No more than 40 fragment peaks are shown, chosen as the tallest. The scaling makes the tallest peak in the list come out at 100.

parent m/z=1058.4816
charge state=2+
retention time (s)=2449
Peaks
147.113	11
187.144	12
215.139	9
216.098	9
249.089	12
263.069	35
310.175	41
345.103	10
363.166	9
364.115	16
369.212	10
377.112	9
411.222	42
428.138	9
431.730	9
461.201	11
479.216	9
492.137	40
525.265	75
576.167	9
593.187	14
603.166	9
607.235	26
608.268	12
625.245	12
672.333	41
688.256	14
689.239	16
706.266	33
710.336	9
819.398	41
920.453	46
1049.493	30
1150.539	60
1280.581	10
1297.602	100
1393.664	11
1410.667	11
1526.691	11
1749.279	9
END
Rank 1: LTM[Oxidation]DNDIFTETFFNTYK
Confidence in the match: 0.99
Chemical formula: C96H138N20O32S
Matched intensity: 82%
Measured neutral mass: 2114.949 Da
Matched peaks:
ion	m/z
y1	147.113
a2	187.144
b2	215.139
internal NT	216.098
internal TM[Oxidation]	249.089
internal M[Oxidation]D	263.069
y2	310.175
internal DND	345.103
internal FNT	363.166
internal TM[Oxidation]D	364.115
internal M[Oxidation]DN	377.112
y3	411.222
internal M[Oxidation]DND	492.137
y4	525.265
y5	672.333
b6-H2O	688.256
b6-NH3	689.239
b6	706.266
y6	819.398
y7	920.453
y8	1049.493
y9	1150.539
y10-NH3	1280.581
y10	1297.602
y11-NH3	1393.664
y11	1410.667

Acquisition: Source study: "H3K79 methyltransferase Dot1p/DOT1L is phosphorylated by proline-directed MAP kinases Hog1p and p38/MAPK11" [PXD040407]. Material from Saccharomyces cerevisiae was analysed. The sample: material: purified Dot1p protein (gel band). Proteins were cut into peptides with trypsin. Instrument for these spectra: Q Exactive HF.